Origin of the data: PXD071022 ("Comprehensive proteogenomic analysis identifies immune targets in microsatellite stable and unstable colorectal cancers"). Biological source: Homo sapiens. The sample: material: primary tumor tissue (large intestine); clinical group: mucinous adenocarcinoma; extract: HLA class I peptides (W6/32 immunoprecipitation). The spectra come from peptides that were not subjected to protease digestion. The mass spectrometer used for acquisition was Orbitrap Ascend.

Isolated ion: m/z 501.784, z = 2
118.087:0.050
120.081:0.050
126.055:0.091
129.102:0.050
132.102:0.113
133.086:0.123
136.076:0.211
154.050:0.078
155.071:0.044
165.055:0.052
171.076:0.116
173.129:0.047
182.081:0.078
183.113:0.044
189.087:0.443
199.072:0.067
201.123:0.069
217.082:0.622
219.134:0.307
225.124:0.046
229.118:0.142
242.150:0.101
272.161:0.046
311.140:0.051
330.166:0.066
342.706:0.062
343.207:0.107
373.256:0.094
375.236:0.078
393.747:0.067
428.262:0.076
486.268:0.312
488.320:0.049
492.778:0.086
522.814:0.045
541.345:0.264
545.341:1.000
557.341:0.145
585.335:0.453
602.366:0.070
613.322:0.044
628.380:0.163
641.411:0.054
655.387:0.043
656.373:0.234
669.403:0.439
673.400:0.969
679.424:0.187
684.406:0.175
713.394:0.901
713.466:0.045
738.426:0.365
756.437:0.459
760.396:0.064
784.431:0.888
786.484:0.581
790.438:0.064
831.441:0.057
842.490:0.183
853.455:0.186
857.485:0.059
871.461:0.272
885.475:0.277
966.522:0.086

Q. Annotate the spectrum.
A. 118.087 = y1 +V, 219.134 = y2 +T, 375.236 = y3 +R, 488.320 = y4 +L, 545.341 = y5 +G, 673.400 = y6 +Q, 786.484 = y7 +I, 393.747 = y7^2, 217.082 = b2 +SE, 330.166 = b3 +I, 784.431 = b7, 885.475 = b8 +T, 201.123 = y2-H2O, 655.387 = y6-H2O, 656.373 = y6-NH3, 199.072 = b2-H2O, 189.087 = a2, 756.437 = a7, 857.485 = a8, 492.778 = p-H2O^2, 242.150 = int(IQ), 428.262 = int(GLRT)

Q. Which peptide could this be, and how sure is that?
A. SEIQGLRTV
Match confidence: almost certain

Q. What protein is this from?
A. Multiple PDZ domain protein (MPDZ, O75970), residues 1855 to 1863.

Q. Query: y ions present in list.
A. y1, y2, y3, y4, y5, y6 and y7.

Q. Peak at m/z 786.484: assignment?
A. The ion y7 accounts for m/z 786.484: the last 7 residues (IQGLRTV), charge 1+.

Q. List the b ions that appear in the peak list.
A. b2, b3, b7 and b8.